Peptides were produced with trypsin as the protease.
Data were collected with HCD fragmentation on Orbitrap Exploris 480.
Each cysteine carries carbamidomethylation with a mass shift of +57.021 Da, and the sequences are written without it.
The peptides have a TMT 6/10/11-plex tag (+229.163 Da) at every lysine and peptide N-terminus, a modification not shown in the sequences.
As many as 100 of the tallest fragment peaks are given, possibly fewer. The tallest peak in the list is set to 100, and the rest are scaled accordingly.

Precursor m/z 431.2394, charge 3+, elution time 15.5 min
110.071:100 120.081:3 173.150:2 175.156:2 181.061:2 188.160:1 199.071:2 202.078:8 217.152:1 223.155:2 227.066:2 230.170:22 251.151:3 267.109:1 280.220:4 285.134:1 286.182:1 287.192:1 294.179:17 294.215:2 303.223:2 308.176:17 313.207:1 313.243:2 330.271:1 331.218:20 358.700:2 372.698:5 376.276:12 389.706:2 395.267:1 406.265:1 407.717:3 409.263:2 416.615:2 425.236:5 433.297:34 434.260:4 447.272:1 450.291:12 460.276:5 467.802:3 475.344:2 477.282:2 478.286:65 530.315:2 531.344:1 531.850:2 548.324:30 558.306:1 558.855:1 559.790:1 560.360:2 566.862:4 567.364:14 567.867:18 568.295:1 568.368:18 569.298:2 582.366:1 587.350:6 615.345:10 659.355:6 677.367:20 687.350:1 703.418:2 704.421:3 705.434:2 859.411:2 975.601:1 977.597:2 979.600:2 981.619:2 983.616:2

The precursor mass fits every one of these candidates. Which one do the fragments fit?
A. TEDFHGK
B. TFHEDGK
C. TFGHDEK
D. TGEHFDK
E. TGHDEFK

Select B (TFHEDGK).

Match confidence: 0.99
Annotation: immonium H (110.071), immonium F (120.081), y2^2+ (217.152), whole tag (230.170), internal HE (267.109), internal FH (285.134), a1 (303.223), b3^2+ (308.176), b1 (331.218), b4^2+ (372.698), y1 (376.276), y5^2+ (407.717), precursor-18^3+ (425.236), y2 (433.297), a2 (450.291), b2-18 (460.276), b2 (478.286), y3-18 (530.315), y3 (548.324), a3 (587.350), b3 (615.345), y4-18 (659.355), y4 (677.367), b5 (859.411)